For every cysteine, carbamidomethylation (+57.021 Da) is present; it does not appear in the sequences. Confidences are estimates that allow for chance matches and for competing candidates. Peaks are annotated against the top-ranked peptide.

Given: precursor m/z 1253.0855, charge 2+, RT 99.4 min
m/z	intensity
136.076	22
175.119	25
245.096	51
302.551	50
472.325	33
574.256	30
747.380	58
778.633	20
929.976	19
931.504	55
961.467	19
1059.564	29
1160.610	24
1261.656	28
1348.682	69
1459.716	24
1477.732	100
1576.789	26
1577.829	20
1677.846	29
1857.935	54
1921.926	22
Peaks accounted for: immonium Y at 136.076 | y1 at 175.119 | int(PM[+15.9949]) at 245.096 | y4 at 472.325 | int(PM[+15.9949]TVE) at 574.256 | y6 at 747.380 | y8 at 931.504 | y17(2+) at 961.467 | y9 at 1059.564 | y10 at 1160.610 | y11 at 1261.656 | y12 at 1348.682 | y13-H2O at 1459.716 | y13 at 1477.732 | y14 at 1576.789 | y15 at 1677.846 | y17-CH4SO at 1857.935 | y17 at 1921.926
Call: FSYGEPM[+15.9949]TVESTTQALCDLALR
Confidence: 99%
Other possibilities: none in contention
Formula: C107H169N27O38S2
Precursor mass error: +0.0 ppm
Taxon: Cajanus cajan

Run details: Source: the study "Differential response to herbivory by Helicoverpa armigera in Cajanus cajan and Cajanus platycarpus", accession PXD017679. The material is from Cajanus cajan. Cleavage enzyme: trypsin. Spectra from Q Exactive HF.